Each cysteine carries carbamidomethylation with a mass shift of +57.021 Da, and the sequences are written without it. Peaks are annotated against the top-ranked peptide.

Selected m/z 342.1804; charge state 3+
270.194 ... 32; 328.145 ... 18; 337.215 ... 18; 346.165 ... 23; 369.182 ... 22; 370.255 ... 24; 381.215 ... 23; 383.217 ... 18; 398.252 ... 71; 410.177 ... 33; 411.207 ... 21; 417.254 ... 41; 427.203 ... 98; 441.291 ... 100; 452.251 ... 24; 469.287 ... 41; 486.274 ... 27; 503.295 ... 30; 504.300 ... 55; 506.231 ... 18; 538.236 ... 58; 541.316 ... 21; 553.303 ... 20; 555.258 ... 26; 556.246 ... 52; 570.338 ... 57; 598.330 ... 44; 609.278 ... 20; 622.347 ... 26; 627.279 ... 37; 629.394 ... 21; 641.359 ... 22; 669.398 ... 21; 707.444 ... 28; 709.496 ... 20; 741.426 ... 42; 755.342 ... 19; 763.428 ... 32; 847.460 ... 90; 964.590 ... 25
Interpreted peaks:
427.203: y3 +HDR
556.246: y4 +E
627.279: y5 +A
755.342: y6 +Q
270.194: b2 +RL
398.252: b3 +Q
469.287: b4 +A
598.330: b5 +E
410.177: y3-NH3
538.236: y4-H2O
609.278: y5-H2O
370.255: a3
441.291: a4
570.338: a5
Ranked matches: {"RLQAEHDR": 0.99}
Modifications: none | Chemical formula: C41H69N17O14 | Matched intensity: 48% | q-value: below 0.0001 | Protein match: ERC protein 2 (Erc2, Q6PH08) | Position in protein: 265-272 | Species: Mus musculus

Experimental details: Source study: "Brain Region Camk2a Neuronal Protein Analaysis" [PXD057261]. Sample species: Mus musculus. Recorded for this sample: extract: BONCAT-labelled protein enrichment (DBCO beads). Protein cleavage by trypsin. Data acquired on timsTOF Pro.